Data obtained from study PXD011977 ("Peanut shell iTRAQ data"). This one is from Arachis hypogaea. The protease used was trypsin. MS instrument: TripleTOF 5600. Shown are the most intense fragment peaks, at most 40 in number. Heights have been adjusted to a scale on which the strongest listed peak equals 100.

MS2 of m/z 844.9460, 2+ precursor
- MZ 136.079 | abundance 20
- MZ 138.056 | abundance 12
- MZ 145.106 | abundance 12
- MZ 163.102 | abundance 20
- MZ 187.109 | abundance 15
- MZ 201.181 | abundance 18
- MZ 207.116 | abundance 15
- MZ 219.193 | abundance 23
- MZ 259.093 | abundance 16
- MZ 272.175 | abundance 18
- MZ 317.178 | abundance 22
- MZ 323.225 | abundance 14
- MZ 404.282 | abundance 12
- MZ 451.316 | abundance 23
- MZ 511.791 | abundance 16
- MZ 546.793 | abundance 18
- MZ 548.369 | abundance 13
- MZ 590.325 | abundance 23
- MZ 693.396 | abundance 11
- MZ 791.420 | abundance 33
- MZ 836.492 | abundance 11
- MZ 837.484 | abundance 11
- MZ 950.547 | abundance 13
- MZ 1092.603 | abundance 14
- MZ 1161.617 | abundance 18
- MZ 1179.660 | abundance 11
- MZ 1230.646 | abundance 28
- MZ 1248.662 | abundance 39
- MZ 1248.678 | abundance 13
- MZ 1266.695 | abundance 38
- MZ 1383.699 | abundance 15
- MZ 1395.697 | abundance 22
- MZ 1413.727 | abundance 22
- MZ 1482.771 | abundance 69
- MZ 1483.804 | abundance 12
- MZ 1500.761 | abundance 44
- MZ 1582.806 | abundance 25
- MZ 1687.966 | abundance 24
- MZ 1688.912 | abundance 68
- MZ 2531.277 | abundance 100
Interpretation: [iTRAQ8plex]-RFVENAASSFSVA
Assignment confidence: 99%
Alternative assignments: nothing close
Monoisotopic mass: 1687.8836 Da; Mass error: -3.7 ppm; Intensity explained: 38%; From protein: 23 kDa subunit of oxygen evolving system of photosystem II (Ahy_A07g031437, A0A445C3W5); Species: Arachis hypogaea; Order not shown by the fragments: R1-E4, V12-A13
Fragment annotation: 590.325 is b8++, 791.420 is b12-H2O++, 836.492 is b4, 950.547 is b5, 1092.603 is b7, 1161.617 is b8-H2O, 1179.660 is b8, 1248.662 is b9-H2O, 1266.695 is b9, 1413.727 is b10, 1482.771 is b11-H2O, 1500.761 is b11, 1582.806 is b12-NH3